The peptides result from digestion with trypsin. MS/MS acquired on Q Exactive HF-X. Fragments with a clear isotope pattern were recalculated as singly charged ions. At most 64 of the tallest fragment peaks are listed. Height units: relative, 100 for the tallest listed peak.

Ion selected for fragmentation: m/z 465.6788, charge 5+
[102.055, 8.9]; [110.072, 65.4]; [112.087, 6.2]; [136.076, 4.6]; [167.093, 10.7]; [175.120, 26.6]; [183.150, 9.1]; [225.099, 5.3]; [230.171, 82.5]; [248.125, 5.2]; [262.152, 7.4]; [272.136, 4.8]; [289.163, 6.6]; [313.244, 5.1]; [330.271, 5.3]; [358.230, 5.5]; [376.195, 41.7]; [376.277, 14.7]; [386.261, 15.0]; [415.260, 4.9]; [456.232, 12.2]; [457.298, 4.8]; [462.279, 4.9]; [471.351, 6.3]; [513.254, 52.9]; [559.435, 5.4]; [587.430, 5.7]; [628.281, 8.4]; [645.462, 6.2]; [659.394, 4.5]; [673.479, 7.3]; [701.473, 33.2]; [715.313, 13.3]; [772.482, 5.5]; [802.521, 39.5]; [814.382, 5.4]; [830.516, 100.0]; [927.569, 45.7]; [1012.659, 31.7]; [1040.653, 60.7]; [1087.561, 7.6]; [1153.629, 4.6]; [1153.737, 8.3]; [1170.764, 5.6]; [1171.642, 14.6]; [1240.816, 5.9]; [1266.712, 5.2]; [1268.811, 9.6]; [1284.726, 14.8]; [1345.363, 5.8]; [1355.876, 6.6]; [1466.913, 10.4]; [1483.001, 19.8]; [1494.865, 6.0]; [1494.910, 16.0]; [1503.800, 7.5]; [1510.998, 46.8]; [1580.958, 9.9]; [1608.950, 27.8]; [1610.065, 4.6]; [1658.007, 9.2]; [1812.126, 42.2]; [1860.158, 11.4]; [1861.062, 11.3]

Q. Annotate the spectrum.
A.
* 175.120 = y1
* 289.163 = y2
* 376.195 = y3
* 513.254 = y4
* 628.281 = y5
* 715.313 = y6
* 814.382 = y7
* 1171.642 = y8
* 1284.726 = y9
* 1494.865 = y11
* 587.430 = b1
* 701.473 = b2
* 830.516 = b3
* 927.569 = b4
* 1040.653 = b5
* 1153.737 = b6
* 1510.998 = b7
* 1610.065 = b8
* 1812.126 = b10
* 248.125 = y4-H2O(2+)
* 1153.629 = y8-H2O
* 1266.712 = y9-H2O
* 559.435 = a1
* 673.479 = a2
* 802.521 = a3
* 1012.659 = a5
* 1483.001 = a7
* 462.279 = precursor-NH3(5+)
* 225.099 = int(HS)
* 471.351 = int(IK[TMT6plex])
* 659.394 = int(K[TMT6plex]VSD)
* 102.055 = imm(E)
* 110.072 = imm(H)
* 112.087 = imm(R-NH3)
* 230.171 = intact tag

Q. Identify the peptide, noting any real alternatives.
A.
1. [TMT6plex]-K[TMT6plex]NEPIIK[TMT6plex]VSDHSNR	0.99

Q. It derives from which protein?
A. Protein transport protein Sec31A (SEC31A, O94979), residues 200 to 213 (not unique: other genes encoding it, 1).